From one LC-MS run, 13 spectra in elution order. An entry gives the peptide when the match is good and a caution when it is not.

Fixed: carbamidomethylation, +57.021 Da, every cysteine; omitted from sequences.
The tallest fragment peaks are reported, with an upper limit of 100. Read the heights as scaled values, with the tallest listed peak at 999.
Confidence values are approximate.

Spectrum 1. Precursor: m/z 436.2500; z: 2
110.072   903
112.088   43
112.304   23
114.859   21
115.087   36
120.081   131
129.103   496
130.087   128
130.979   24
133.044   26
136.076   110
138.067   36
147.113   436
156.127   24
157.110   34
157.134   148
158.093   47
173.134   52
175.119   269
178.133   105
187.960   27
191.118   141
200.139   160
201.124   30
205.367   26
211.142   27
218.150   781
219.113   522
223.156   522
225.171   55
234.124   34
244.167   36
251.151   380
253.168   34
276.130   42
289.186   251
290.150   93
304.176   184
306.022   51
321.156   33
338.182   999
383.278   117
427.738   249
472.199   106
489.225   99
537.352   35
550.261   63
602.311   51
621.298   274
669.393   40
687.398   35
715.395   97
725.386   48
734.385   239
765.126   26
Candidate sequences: {"RLLPGCR": "90%"}
Identified fragments:
| m/z | ion |
|---|---|
| 175.119 | y1 |
| 489.225 | y4 |
| 602.311 | y5 |
| 715.395 | y6 |
| 383.278 | b3 |
| 537.352 | b5 |
| 157.110 | y1-H2O |
| 158.093 | y1-NH3 |
| 472.199 | y4-NH3 |
| 253.168 | b2-NH3 |
| 427.738 | precursor-NH3++ |
| 112.088 | imm(R-NH3) |
| 133.044 | imm(C(cam)) |

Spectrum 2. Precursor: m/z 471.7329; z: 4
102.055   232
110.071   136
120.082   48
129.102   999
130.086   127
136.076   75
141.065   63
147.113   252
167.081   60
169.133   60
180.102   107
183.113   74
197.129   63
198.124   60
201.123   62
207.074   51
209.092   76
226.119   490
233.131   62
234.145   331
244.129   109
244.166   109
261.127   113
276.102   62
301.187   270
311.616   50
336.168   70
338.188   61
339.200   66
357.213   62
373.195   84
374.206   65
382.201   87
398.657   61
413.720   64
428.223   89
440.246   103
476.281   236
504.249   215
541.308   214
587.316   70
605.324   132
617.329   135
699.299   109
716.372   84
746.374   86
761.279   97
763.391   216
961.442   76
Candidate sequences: {"IDKLM(ox)IEM(ox)DGTENKSK": "90%"}
Identified fragments:
| m/z | ion |
|---|---|
| 147.113 | y1 |
| 234.145 | y2 |
| 476.281 | y4 |
| 605.324 | y5 |
| 763.391 | y7 |
| 382.201 | y7++ |
| 357.213 | b3 |
| 617.329 | b5 |
| 129.102 | y1-H2O |
| 130.086 | y1-NH3 |
| 587.316 | y5-H2O |
| 746.374 | y7-NH3 |
| 373.195 | y7-H2O++ |
| 699.299 | y12-NH3++ |
| 339.200 | b3-H2O |
| 201.123 | a2 |
| 504.249 | int(DKLM(ox)) |
| 102.055 | imm(E) |

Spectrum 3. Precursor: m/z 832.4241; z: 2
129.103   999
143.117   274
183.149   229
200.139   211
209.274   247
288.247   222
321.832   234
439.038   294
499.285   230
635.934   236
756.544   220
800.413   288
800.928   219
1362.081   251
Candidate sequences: {"KAVAEIEEM(ox)CNILK": "60%", "another sequence or form": "40%"}
Identified fragments:
| m/z | ion |
|---|---|
| 200.139 | b2 |
| 499.285 | b5 |
| 129.103 | y1-H2O |

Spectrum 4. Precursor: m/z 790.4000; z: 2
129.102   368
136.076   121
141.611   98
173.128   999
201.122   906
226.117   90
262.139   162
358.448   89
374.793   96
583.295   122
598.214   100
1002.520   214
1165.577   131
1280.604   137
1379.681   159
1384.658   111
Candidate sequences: {"SLVDYENANKALDK": "90%"}
Identified fragments:
| m/z | ion |
|---|---|
| 262.139 | y2 |
| 1002.520 | y9 |
| 1165.577 | y10 |
| 583.295 | y10++ |
| 1280.604 | y11 |
| 1379.681 | y12 |
| 201.122 | b2 |
| 129.102 | y1-H2O |
| 173.128 | a2 |
| 136.076 | imm(Y) |

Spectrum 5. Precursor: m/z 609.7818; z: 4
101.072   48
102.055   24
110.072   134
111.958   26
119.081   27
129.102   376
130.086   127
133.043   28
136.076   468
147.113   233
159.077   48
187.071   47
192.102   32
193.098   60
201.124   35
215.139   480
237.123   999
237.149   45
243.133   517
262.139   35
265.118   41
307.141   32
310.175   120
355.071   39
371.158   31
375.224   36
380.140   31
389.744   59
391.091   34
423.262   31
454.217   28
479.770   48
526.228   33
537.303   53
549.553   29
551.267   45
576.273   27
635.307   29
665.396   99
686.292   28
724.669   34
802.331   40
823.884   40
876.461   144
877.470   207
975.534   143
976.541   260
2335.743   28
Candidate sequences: {"TYDATTHFETTCDDIKNIYK": "99%"}
Identified fragments:
| m/z | ion |
|---|---|
| 147.113 | y1 |
| 310.175 | y2 |
| 423.262 | y3 |
| 537.303 | y4 |
| 665.396 | y5 |
| 389.744 | y6++ |
| 635.307 | y10++ |
| 823.884 | y13++ |
| 724.669 | y18+++ |
| 265.118 | b2 |
| 380.140 | b3 |
| 129.102 | y1-H2O |
| 130.086 | y1-NH3 |
| 576.273 | y9-NH3++ |
| 237.123 | a2 |
| 159.077 | int(DA-CO) |
| 187.071 | int(DA) |
| 391.091 | int(CDD) |
| 102.055 | imm(E) |
| 110.072 | imm(H) |
| 133.043 | imm(C(cam)) |
| 136.076 | imm(Y) |

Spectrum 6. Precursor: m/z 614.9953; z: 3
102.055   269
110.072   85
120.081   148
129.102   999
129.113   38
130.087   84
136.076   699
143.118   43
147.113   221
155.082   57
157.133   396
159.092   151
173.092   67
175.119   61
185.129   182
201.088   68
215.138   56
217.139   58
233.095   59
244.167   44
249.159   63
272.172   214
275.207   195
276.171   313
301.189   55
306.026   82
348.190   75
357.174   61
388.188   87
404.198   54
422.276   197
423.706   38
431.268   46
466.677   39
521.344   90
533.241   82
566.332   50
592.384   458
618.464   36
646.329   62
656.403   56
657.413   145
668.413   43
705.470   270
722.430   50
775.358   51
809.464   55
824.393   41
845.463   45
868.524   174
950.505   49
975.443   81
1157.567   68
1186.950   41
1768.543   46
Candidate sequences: {"M(ox)KQELEAEYLAVFKK": "99%"}
Identified fragments:
| m/z | ion |
|---|---|
| 147.113 | y1 |
| 275.207 | y2 |
| 422.276 | y3 |
| 521.344 | y4 |
| 592.384 | y5 |
| 705.470 | y6 |
| 868.524 | y7 |
| 404.198 | b3 |
| 533.241 | b4 |
| 646.329 | b5 |
| 775.358 | b6 |
| 388.188 | b6++ |
| 423.706 | b7++ |
| 975.443 | b8 |
| 129.102 | y1-H2O |
| 130.087 | y1-NH3 |
| 157.133 | int(LA-CO) |
| 173.092 | int(EA-CO) |
| 185.129 | int(LA) |
| 201.088 | int(EA) |
| 276.171 | int(FK) |
| 348.190 | int(YLA) |
| 431.268 | int(LAVF) |
| 102.055 | imm(E) |
| 120.081 | imm(F) |
| 136.076 | imm(Y) |

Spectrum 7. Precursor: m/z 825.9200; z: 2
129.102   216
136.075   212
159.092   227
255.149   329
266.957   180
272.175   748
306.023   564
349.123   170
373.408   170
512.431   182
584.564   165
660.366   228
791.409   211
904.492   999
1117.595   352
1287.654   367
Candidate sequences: {"WLSM(ox)NVLMLDEKR": "90%"}
Identified fragments:
| m/z | ion |
|---|---|
| 660.366 | y5 |
| 791.409 | y6 |
| 904.492 | y7 |
| 1117.595 | y9 |
| 272.175 | a2 |
| 159.092 | imm(W) |

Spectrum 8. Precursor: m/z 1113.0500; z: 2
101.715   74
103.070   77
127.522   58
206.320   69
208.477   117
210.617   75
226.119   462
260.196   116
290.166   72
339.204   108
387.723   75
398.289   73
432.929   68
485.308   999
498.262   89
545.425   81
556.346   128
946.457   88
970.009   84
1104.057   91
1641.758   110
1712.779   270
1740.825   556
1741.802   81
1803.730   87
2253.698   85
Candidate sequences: {"GNDQVRFELSCYSLAPQIK": "60%", "another sequence or form": "40%"}
Identified fragments:
| m/z | ion |
|---|---|
| 260.196 | y2 |
| 485.308 | y4 |
| 556.346 | y5 |
| 970.009 | y16++ |
| 1104.057 | precursor-H2O++ |
| 226.119 | int(PQ) |
| 339.204 | int(PQI) |

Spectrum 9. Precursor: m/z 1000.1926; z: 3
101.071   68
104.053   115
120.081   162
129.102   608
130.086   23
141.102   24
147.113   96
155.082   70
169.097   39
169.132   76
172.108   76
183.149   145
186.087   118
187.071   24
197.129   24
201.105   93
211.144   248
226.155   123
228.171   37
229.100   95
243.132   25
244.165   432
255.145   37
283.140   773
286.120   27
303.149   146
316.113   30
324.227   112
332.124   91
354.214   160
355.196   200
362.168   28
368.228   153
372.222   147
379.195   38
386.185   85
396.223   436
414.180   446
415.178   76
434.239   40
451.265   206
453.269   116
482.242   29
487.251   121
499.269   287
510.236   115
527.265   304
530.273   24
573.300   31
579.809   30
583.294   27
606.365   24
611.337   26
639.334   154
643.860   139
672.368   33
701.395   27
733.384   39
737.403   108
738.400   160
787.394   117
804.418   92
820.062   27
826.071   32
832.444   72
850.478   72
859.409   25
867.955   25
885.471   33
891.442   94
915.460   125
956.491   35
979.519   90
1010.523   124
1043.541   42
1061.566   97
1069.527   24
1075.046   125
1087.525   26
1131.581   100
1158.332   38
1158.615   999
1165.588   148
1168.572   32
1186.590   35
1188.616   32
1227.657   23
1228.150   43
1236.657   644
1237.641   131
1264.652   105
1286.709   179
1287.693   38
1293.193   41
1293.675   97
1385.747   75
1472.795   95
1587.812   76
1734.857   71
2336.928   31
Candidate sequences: {"MPGQLPILEGEVFDSVKPGLSAFVDQPK": "99%"}
Identified fragments:
| m/z | ion |
|---|---|
| 147.113 | y1 |
| 244.165 | y2 |
| 372.222 | y3 |
| 487.251 | y4 |
| 733.384 | y6 |
| 804.418 | y7 |
| 891.442 | y8 |
| 1061.566 | y10 |
| 1158.615 | y11 |
| 579.809 | y11++ |
| 1286.709 | y12 |
| 643.860 | y12++ |
| 1472.795 | y14 |
| 1587.812 | y15 |
| 867.955 | y16++ |
| 1010.523 | y19++ |
| 1075.046 | y20++ |
| 1131.581 | y21++ |
| 1236.657 | y23++ |
| 1293.193 | y24++ |
| 1385.747 | y26++ |
| 229.100 | b2 |
| 286.120 | b3 |
| 414.180 | b4 |
| 527.265 | b5 |
| 737.403 | b7 |
| 850.478 | b8 |
| 979.519 | b9 |
| 1165.588 | b11 |
| 1264.652 | b12 |
| 129.102 | y1-H2O |
| 130.086 | y1-NH3 |
| 226.155 | y2-H2O |
| 354.214 | y3-H2O |
| 355.196 | y3-NH3 |
| 787.394 | y7-NH3 |
| 1043.541 | y10-H2O |
| 1227.657 | y23-H2O++ |
| 1228.150 | y23-NH3++ |
| 510.236 | b5-NH3 |
| 201.105 | a2 |
| 386.185 | a4 |
| 499.269 | a5 |
| 155.082 | int(PG) |
| 183.149 | int(LP-CO) |
| 186.087 | int(GQ) |
| 187.071 | int(EG) |
| 211.144 | int(LP) |
| 228.171 | int(VK) |
| 243.132 | int(LE) |
| 283.140 | int(PGQ) |
| 316.113 | int(EGE) |
| 324.227 | int(LPI) |
| 362.168 | int(VFD) |
| 396.223 | int(PGQL) |
| 415.178 | int(EGEV) |
| 453.269 | int(PILE) |
| 573.300 | int(PGLSAF) |
| 639.334 | int(PILEGE) |
| 101.071 | imm(Q) |
| 104.053 | imm(M) |
| 120.081 | imm(F) |

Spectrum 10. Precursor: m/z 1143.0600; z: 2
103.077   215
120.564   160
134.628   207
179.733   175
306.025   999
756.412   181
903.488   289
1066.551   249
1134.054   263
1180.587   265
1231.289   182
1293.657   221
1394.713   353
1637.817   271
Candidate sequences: {"QAATEFGWTLNYGGIALMWR": "90%"}
Identified fragments:
| m/z | ion |
|---|---|
| 903.488 | y8 |
| 1066.551 | y9 |
| 1180.587 | y10 |
| 1293.657 | y11 |
| 1394.713 | y12 |
| 1637.817 | y14 |
| 1134.054 | precursor-H2O++ |

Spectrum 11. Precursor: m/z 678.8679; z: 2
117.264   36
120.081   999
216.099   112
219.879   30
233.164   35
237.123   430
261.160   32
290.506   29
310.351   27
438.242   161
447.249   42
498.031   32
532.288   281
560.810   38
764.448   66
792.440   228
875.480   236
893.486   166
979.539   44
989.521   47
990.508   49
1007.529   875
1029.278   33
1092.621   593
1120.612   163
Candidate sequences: {"RFLDFITNIFA": "99%"}
Identified fragments:
| m/z | ion |
|---|---|
| 237.123 | y2 |
| 532.288 | b4 |
| 792.440 | b6 |
| 893.486 | b7 |
| 447.249 | b7++ |
| 1007.529 | b8 |
| 1120.612 | b9 |
| 560.810 | b9++ |
| 875.480 | b7-H2O |
| 438.242 | b7-H2O++ |
| 989.521 | b8-H2O |
| 990.508 | b8-NH3 |
| 764.448 | a6 |
| 979.539 | a8 |
| 1092.621 | a9 |
| 216.099 | int(TN) |
| 233.164 | int(FL-CO) |
| 261.160 | int(FL) |
| 120.081 | imm(F) |

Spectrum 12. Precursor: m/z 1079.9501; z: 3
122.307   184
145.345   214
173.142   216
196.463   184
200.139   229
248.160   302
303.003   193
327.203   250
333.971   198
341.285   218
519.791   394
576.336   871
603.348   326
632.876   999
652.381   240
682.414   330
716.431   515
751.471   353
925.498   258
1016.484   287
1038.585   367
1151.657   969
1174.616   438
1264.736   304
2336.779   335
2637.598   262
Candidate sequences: {"LLTADPKVEAILVNIFGGIVNCAIIANGITK": "90%"}
Identified fragments:
| m/z | ion |
|---|---|
| 248.160 | y2 |
| 603.348 | y6 |
| 716.431 | y7 |
| 1174.616 | y11 |
| 1038.585 | b10 |
| 519.791 | b10++ |
| 1151.657 | b11 |
| 576.336 | b11++ |
| 1264.736 | b12 |
| 632.876 | b12++ |
| 682.414 | b13++ |
| 327.203 | int(LVN) |

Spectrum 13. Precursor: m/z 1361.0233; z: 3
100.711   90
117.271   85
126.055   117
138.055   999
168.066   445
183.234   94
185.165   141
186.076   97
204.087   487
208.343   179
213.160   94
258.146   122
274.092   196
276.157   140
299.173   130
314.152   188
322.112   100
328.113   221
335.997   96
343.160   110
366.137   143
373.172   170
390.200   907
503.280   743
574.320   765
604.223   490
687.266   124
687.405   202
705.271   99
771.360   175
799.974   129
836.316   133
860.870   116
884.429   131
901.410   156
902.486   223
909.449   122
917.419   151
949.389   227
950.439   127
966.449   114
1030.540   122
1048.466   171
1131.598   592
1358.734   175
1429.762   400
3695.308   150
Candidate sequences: {"IVPDDFETMLNSNINDLLMVTYLANLTQSQIALNEK": "90%"}
Identified fragments:
| m/z | ion |
|---|---|
| 276.157 | y2 |
| 390.200 | y3 |
| 503.280 | y4 |
| 574.320 | y5 |
| 687.405 | y6 |
| 902.486 | y8 |
| 1030.540 | y9 |
| 1131.598 | y10 |
| 1358.734 | y12 |
| 1429.762 | y13 |
| 213.160 | b2 |
| 917.419 | b8 |
| 1048.466 | b9 |
| 258.146 | y2-H2O |
| 373.172 | y3-NH3 |
| 185.165 | a2 |
| 299.173 | int(LAN) |
| 328.113 | int(PDD) |
| 343.160 | int(IND) |
| 604.223 | int(PDDFE) |
| 705.271 | int(PDDFET) |

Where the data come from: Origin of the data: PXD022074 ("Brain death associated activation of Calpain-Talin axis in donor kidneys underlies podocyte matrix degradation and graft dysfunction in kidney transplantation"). The origin of the sample is Homo sapiens. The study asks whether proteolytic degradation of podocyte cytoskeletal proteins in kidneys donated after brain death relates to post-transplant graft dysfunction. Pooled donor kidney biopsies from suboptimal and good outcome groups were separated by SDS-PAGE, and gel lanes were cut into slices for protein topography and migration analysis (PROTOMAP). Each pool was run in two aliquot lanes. Recorded for this sample: run type: fraction series; material: kidney cortex biopsy, pooled; fraction: gel slice 14. Digestion was done with trypsin. The mass spectrometer was Q Exactive HF.